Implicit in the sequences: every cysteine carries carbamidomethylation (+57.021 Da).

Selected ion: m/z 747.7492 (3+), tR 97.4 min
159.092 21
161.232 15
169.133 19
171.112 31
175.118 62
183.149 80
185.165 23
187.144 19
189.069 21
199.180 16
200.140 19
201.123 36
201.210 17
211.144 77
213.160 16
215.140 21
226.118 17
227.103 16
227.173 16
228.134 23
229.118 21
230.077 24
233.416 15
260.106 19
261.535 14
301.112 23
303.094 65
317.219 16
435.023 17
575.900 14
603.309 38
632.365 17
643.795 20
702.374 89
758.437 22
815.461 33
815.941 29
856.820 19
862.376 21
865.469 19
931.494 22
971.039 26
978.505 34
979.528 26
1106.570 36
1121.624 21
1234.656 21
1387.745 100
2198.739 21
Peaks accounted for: y1+ = 175.118; y5+ = 603.309; y6+ = 702.374; y7+ = 815.461; y9+ = 1106.570; y12+ = 1387.745; y13++ = 758.437; y14++ = 815.941; y15++ = 865.469; b2+ = 189.069; b12++ = 632.365
Peptide matches:
1. GMLPLVDKPAIQYLVEEAVR [more likely than not, 75%]
2. GMLPIVDKPAIQYLVEEAVR [less likely, 25%]
Mass alone cannot separate the I and L versions.
Measured neutral mass: 2240.226 Da

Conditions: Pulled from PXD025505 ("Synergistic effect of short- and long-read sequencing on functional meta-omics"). Sample conditions: organism: human gut metagenome; material: feces; clinical group: healthy; extract: protein fraction from sequential DNA/RNA/protein extraction, in-gel tryptic digest. Proteins were subjected to digestion with trypsin. MS instrument: Q Exactive HF.